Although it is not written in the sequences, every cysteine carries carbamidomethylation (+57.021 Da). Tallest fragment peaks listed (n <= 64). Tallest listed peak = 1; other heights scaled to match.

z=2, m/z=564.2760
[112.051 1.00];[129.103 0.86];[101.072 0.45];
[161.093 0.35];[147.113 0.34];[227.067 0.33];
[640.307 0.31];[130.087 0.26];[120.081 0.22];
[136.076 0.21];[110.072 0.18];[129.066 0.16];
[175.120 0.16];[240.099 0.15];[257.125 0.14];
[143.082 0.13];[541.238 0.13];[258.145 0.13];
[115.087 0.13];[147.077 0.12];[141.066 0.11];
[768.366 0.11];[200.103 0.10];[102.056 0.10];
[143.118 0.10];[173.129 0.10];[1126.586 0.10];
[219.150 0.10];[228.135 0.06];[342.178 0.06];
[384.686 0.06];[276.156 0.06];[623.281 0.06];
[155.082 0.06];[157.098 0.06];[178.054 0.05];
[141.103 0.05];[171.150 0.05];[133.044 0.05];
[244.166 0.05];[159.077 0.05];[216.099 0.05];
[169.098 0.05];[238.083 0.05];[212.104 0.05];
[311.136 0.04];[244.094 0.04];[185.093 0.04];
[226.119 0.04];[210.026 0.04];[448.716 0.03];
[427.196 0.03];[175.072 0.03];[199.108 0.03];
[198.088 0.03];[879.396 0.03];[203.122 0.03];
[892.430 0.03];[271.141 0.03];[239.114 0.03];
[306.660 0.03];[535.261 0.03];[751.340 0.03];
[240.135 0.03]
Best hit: SPNQNVQQAAA (good, 90%)
Modifications: none | Error: +0.7 ppm | Bond coverage: 6 of 10 | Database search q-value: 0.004 | Source protein: Plakophilin-1 (Pkp1, P97350) | Observed mass: 1126.537 Da | Specificity: one end was not made by the enzyme | Order not fixed by the main ion series: S1-P2, N3-Q4, Q8-A9
Peaks accounted for: 101.072 [imm(Q)], 143.082 [y2-H2O], 157.098 [a2], 161.093 [y2], 185.093 [b2], 271.141 [a3], 342.178 [y4-H2O], 427.196 [b4], 541.238 [b5], 623.281 [b6-NH3], 640.307 [b6], 751.340 [b7-NH3], 768.366 [b7], 879.396 [b8-NH3]

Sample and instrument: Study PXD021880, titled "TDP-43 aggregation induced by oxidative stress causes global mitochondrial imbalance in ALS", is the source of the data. Derived from Mus musculus. The proteins were cleaved with trypsin. The spectra were recorded on Q Exactive HF. Fragment m/z values are singly charged equivalents where a charge could be assigned, and as recorded otherwise.